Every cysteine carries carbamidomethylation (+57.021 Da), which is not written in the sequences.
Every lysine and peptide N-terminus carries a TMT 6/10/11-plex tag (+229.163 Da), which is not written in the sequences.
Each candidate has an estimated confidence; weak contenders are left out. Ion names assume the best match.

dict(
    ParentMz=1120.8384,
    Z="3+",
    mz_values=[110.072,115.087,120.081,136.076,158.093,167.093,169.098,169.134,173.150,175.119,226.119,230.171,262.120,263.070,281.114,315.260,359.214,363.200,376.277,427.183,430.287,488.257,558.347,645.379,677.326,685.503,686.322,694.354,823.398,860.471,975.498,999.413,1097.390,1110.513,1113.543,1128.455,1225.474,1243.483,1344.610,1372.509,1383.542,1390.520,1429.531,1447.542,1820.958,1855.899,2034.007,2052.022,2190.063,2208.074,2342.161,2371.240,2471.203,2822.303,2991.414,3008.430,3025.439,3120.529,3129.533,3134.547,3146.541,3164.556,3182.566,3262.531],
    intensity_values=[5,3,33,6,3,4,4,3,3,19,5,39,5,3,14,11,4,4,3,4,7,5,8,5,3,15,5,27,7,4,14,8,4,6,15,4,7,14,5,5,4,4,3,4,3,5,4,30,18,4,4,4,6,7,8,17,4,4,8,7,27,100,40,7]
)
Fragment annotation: 175.12 (y1+ +R), 363.20 (y3+ +ST), 694.35 (y6+ +PAY), 823.40 (y7+ +E), 1110.51 (y10+ +GTE), 1344.61 (y12+ +SF), 1855.90 (y16+), 2052.02 (y18+ +PV), 430.29 (b2+ +LS), 558.35 (b3+ +Q), 645.38 (b4+ +S), 860.47 (b6+ +SQ), 975.50 (b7+ +D), 158.09 (y1-NH3+), 677.33 (y6-NH3+), 2034.01 (y18-H2O+), 315.26 (a1+), 427.18 (internal-EEPA), 120.08 (immonium F), 136.08 (immonium Y), 230.17 (tag ion)
Peptide matches: {"LSQSSQDS(+79.97)S(+79.97)PVRNLQSFGTEEPAYSTR": "98%"}
Mods: phosphorylation on S8 and phosphorylation on S9; Molecular formula: C132[13C]4H217N38[15N]O56P2; Monoisotopic mass: 3359.4911 Da; Precursor error: +0.7 ppm; Intensity explained: 37%; Cleavages seen: 13 of 26; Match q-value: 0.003; Protein's organism: Homo sapiens; Observed mass: 3359.493 Da

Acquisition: The sample was prepared from Homo sapiens. Recorded for this sample: strain: iPSC line with NKX2-1 GFP and SFTPC tdTomato reporters; material: iPSC-derived alveolar epithelial type 2 cells; genotype: doxycycline-inducible KRAS G12D in AAVS1; extract: phosphopeptide enrichment; tmt mix: doxycycline vs vehicle. Proteolytic enzyme: trypsin. Recorded on Q Exactive HF-X. The peak lists were processed by MaxQuant, which moves fragments of known charge to their 1+ m/z.